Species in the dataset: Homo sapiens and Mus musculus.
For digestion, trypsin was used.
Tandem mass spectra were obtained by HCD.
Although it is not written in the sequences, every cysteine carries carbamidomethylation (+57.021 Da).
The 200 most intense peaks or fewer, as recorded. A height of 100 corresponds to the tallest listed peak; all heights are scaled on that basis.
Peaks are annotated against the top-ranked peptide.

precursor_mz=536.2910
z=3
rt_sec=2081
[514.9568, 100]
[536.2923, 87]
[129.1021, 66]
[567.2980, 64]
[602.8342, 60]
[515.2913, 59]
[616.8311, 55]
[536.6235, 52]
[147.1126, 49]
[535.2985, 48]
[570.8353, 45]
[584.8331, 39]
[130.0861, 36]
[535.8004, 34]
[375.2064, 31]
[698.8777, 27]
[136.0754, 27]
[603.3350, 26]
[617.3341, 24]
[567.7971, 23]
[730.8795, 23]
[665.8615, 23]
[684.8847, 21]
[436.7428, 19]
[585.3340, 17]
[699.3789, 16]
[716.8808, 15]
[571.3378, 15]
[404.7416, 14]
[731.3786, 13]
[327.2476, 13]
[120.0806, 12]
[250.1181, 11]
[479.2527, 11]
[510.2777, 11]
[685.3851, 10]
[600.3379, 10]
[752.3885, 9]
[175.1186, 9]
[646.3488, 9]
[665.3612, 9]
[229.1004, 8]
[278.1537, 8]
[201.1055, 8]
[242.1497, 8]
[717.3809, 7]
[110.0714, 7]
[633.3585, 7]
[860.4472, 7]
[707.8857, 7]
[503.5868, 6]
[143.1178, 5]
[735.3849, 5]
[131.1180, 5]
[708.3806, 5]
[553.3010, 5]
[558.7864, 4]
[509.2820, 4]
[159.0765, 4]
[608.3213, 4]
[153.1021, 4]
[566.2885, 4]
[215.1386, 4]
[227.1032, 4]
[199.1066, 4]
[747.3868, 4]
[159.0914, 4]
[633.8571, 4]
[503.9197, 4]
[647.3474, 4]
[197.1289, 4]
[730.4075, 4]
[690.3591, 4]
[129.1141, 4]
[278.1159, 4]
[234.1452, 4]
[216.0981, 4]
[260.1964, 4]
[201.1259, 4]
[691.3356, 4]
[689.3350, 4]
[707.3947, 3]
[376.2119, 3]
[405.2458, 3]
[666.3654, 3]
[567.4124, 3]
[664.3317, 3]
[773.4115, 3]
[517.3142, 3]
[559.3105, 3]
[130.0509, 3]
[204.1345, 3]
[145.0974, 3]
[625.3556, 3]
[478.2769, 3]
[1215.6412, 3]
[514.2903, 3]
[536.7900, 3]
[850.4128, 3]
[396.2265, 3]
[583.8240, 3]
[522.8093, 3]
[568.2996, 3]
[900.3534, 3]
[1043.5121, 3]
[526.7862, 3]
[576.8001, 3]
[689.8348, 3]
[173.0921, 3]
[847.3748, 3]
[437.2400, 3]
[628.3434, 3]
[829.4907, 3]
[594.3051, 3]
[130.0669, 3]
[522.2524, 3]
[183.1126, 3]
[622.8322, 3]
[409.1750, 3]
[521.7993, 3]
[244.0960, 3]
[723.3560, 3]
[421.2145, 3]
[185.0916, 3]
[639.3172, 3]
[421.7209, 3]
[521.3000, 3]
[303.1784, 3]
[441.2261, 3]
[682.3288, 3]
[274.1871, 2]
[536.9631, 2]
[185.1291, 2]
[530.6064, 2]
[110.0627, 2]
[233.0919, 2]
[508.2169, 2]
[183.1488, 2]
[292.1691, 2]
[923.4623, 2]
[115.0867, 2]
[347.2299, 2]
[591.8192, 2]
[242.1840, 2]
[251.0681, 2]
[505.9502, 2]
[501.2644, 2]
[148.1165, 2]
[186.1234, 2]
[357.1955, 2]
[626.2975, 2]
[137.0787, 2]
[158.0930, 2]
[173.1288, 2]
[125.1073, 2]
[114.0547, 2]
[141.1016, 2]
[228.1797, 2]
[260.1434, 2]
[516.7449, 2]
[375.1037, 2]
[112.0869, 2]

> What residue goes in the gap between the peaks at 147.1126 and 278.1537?
Between the peaks lies a gap of 131.0411, matching methionine (M), for which the residue mass is 131.0405.

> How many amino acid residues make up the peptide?
13 amino acid residues.

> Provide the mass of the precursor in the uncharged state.
The neutral mass is 1605.851 Da, from (m/z − 1.00728) × 3.

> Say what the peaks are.
147.11 is y1 +K; 278.15 is y2 +M; 375.21 is y3 +P; 735.38 is y6 +FNV; 850.41 is y7 +D; 553.30 is y9 2+ +RV; 436.74 is b7 2+; 510.28 is b8 2+ +F; 567.30 is b9 2+ +N; 616.83 is b10 2+ +V; 665.36 is b11 2+ +P; 730.88 is b12 2+ +M; 129.10 is y1-H2O; 130.09 is y1-NH3; 260.14 is y2-H2O; 357.20 is y3-H2O; 716.88 is y12-H2O 2+; 120.08 is b2-NH3 2+; 558.79 is b9-NH3 2+; 1215.64 is b10-NH3; 608.32 is b10-NH3 2+; 129.11 is a1; 228.18 is a2; 327.25 is a3; 514.96 is precursor-CH4SO 3+; 536.29 is precursor 3+; 112.09 is imm(R-NH3); 148.12 is y1 isotope; 376.21 is y3 isotope; 437.24 is b7 2+ isotope; 515.29 is precursor-CH4SO 3+ isotope; 536.62 is precursor 3+ isotope; 536.96 is precursor 3+ 2nd isotope; 567.80 is b9 2+ isotope; 568.30 is b9 2+ 2nd isotope; 617.33 is b10 2+ isotope; 717.38 is y12-H2O 2+ isotope; 731.38 is b12 2+ isotope

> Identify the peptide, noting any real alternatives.
RVVM[Oxidation]RVDFNVPMK, 0.99